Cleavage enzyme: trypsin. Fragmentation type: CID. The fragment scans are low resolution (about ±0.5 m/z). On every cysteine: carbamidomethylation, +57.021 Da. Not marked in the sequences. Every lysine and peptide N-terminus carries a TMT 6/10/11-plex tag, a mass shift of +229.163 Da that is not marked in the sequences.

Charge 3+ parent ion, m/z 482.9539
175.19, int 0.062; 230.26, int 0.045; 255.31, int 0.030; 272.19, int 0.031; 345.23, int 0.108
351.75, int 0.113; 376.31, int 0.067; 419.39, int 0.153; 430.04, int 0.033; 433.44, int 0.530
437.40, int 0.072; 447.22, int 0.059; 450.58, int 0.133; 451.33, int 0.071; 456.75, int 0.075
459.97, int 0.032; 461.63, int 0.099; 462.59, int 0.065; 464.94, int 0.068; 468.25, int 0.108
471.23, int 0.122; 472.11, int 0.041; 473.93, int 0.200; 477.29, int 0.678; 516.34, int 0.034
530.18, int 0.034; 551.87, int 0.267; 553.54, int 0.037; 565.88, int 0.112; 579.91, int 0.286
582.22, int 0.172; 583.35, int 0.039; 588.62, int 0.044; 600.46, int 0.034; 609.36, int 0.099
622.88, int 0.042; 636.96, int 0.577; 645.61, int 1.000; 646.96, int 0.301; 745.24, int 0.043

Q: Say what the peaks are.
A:
  175.19 y1
  582.22 y5
  551.87 y7²⁺
  345.23 b1
  351.75 b2²⁺
  433.44 b3²⁺
  579.91 b6²⁺
  636.96 b7²⁺
  272.19 y2-NH3
  468.25 y4-NH3
  477.29 prec-H2O³⁺
  583.35 y5 iso1

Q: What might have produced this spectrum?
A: DKYPPVNR
Conf.: almost certain, 99%